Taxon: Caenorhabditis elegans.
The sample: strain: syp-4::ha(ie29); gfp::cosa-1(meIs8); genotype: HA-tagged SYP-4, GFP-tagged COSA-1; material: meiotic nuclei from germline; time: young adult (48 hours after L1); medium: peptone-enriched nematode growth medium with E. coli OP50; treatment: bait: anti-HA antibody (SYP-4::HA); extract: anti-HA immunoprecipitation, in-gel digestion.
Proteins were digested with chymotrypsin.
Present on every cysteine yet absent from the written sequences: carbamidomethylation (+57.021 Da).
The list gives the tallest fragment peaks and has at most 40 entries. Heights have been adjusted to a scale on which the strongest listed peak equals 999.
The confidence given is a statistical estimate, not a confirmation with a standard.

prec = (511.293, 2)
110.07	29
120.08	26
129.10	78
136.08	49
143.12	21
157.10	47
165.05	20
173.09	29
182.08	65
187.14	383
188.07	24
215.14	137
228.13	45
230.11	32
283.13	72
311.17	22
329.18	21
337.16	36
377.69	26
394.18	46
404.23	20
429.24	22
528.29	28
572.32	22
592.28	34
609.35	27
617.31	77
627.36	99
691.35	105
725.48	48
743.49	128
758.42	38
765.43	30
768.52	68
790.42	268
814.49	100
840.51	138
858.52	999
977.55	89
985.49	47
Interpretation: TIVVRRDY, 0.60
Peak assignments:
182.08 y1
404.23 y6++
215.14 b2
725.48 b6
840.51 b7
592.28 y4-NH3
691.35 y5-NH3
790.42 y6-NH3
187.14 a2
136.08 immonium Y